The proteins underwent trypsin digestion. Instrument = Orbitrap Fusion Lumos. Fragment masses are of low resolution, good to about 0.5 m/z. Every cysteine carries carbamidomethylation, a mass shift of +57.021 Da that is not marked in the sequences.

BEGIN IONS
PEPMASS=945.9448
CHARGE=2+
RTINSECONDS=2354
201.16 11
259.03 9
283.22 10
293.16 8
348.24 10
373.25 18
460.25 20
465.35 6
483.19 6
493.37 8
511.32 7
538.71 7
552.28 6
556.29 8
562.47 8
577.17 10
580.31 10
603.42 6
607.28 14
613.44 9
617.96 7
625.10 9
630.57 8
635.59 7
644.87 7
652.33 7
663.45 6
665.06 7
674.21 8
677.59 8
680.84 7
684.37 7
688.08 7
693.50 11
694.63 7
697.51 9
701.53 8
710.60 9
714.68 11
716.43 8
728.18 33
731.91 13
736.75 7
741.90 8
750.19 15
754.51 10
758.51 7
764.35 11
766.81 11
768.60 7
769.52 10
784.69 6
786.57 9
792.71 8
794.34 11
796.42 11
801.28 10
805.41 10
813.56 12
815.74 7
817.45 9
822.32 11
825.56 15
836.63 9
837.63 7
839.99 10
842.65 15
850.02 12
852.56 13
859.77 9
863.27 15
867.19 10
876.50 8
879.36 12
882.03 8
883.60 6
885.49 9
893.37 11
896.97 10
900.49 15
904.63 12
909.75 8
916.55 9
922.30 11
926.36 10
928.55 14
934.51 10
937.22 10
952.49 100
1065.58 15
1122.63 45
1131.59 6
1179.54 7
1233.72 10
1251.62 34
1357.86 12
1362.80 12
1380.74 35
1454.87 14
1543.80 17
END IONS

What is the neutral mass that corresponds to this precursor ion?
Subtract 1.00728 from the m/z and multiply the result by 2: 1889.875 Da.

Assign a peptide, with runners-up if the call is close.
EAFYEEGLPTFFSPEK
Match probability: 0.99

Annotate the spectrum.
201.16 b2+
348.24 b3+
373.25 y3+
460.25 y4+
483.19 a4+
493.37 b4-H2O+
511.32 b4+
607.28 y5+
754.51 y6+
934.51 y8-H2O+
937.22 precursor-H2O++
952.49 y8+
1065.58 y9+
1122.63 y10+
1251.62 y11+
1380.74 y12+
1543.80 y13+

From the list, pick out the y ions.
y3, y4, y5, y6, y8, y9, y10, y11, y12 and y13.

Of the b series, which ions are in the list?
b2, b3 and b4.

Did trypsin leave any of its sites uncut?
No missed sites.